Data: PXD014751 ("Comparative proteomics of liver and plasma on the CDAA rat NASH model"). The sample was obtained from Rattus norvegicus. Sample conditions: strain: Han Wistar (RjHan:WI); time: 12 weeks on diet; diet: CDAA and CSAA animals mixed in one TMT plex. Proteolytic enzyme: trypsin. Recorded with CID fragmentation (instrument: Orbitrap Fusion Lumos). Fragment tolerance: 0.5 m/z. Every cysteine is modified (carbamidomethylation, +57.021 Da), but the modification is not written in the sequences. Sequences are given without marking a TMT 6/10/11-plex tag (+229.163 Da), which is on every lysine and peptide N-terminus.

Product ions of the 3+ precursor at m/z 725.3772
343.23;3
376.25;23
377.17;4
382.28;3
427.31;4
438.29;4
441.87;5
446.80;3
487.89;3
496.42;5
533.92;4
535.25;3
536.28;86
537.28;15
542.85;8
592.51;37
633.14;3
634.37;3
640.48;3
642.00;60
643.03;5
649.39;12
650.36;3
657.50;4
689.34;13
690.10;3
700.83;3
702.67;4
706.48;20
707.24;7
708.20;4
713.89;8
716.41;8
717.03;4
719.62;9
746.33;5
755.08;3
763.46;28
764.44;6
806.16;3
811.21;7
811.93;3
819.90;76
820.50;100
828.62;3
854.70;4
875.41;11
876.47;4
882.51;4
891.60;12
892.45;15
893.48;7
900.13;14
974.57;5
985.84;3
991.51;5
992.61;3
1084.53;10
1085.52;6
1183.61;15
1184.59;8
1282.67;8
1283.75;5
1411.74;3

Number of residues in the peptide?
A total of 14 residues.

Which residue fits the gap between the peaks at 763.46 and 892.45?
Measured gap 128.99 versus residue mass 129.04: a match to glutamate (E).

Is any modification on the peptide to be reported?
Modifications to report: none.

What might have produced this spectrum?
VFNEYSDVVENLCK (99%)

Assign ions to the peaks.
376.25 y1, 377.17 y1 isotope, 382.28 y4²⁺, 446.80 y5²⁺, 496.42 y6²⁺, 536.28 y2, 537.28 y2 isotope, 542.85 b7²⁺, 592.51 b8²⁺, 642.00 b9²⁺, 649.39 y3, 650.36 y3 isotope, 706.48 b10²⁺, 763.46 y4, 764.44 y4 isotope, 819.90 b12²⁺, 875.41 y5-NH3, 876.47 y5-NH3 isotope, 882.51 b5, 892.45 y5, 893.48 y5 isotope, 900.13 b13²⁺, 974.57 y6-NH3, 991.51 y6, 992.61 y6 isotope, 1084.53 b7, 1085.52 b7 isotope, 1183.61 b8, 1184.59 b8 isotope, 1282.67 b9, 1283.75 b9 isotope, 1411.74 b10

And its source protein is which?
UDP-glucuronosyltransferase 2B1 (Ugt2b1, P09875), residues 116 to 129.

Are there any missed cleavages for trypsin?
Missed cleavages: none.

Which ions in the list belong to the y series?
y1, y2, y3, y4, y5 and y6.

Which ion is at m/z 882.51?
The ion at m/z 882.51 is b5, corresponding to the first 5 residues (VFNEY), charge 1+.